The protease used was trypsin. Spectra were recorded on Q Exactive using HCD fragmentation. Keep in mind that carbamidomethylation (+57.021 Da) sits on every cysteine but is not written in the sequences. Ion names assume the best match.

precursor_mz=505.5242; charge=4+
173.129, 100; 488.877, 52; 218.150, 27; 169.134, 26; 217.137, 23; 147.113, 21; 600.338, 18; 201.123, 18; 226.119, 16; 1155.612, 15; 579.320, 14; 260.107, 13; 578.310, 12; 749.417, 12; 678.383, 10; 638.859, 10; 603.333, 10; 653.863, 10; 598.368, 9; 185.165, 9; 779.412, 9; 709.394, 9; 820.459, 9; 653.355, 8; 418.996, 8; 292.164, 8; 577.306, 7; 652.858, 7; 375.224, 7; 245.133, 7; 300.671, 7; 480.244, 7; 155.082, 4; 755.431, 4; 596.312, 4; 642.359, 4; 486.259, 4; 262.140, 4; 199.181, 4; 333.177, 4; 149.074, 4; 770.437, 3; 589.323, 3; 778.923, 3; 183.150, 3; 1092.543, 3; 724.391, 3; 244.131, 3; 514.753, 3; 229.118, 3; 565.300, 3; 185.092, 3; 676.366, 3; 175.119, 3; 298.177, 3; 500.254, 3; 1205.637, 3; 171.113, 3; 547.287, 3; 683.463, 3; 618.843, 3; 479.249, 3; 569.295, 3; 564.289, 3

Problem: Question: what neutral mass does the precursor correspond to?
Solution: 2018.068 Da, the result of (m/z minus 1.00728) times 4.

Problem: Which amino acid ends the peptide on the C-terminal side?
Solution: Residue: lysine (K).

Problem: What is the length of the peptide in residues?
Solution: The peptide has 18 residues.

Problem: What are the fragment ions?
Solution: 147.113 y1, 171.113 int(AV), 173.129 a2, 201.123 b2, 217.137 int(IM-28), 218.150 y2, 245.133 int(IM), 260.107 int(MQ), 292.164 int(YK), 333.177 y3, 480.244 y4, 569.295 y15^3, 577.306 int(PTHAAV), 578.310 y11^2, 579.320 y5, 642.359 y12^2, 678.383 y6, 749.417 y7, 778.923 y14-18^2, 779.412 y14-17^2, 820.459 y8, 1155.612 y11

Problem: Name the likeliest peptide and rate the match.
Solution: SLIMQYKPTHAAVVFDAK
Match confidence: 99%

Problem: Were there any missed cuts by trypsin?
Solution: It has none.

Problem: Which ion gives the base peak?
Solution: Ion: a2. m/z: 173.129. Corresponds to the first 2 residues (SL), charge 1+, minus CO.

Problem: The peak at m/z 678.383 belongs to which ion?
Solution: m/z 678.383 = y6; the last 6 residues (VVFDAK), charge 1+.

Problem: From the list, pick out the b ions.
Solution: b2.